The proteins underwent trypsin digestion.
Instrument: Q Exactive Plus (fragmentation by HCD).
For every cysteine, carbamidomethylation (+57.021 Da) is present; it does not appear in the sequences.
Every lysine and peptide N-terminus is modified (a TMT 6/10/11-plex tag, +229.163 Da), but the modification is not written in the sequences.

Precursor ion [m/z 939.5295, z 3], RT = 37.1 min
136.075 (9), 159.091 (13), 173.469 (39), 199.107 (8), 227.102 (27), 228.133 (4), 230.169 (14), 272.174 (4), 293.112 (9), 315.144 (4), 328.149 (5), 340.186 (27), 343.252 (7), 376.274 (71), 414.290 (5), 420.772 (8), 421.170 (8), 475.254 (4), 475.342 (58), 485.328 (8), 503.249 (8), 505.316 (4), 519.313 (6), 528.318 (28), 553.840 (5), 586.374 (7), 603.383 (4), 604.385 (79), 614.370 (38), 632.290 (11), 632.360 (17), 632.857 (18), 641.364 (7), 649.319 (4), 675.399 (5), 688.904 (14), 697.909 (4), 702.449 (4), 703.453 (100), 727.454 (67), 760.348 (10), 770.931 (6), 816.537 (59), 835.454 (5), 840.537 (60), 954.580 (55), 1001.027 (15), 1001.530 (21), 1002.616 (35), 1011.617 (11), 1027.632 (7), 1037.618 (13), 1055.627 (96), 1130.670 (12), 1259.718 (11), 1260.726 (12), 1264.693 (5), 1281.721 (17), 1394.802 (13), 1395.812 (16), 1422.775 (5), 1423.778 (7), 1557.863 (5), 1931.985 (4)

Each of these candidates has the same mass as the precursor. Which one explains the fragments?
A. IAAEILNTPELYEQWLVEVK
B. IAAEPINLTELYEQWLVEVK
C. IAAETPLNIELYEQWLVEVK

Answer: A
Tally of matched b and y ions: 20 for A, 16 for B and 16 for C.

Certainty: 0.99
Explained peaks: 136.075 Y immonium; 159.091 W immonium; 199.107 int TP; 227.102 int PE; 228.133 int LN; 230.169 whole tag; 293.112 int YE; 315.144 int QW; 328.149 int TPE; 340.186 int PEL; 343.252 b1; 376.274 y1; 414.290 b2; 421.170 int YEQ; 475.342 y2; 485.328 b3; 503.249 int PELY; 586.374 y3-H2O; 604.385 y3; 614.370 b4; 632.290 int PELYE; 703.453 y4; 727.454 b5; 760.348 int PELYEQ; 816.537 y5; 840.537 b6; 954.580 b7; 1002.616 y6; 1027.632 a8; 1037.618 b8-H2O; 1055.627 b8; 1130.670 y7; 1259.718 y8; 1260.726 y8 13C; 1264.693 b10-NH3; 1281.721 b10; 1394.802 b11; 1395.812 b11 13C; 1422.775 y9; 1423.778 y9 13C; 1557.863 b12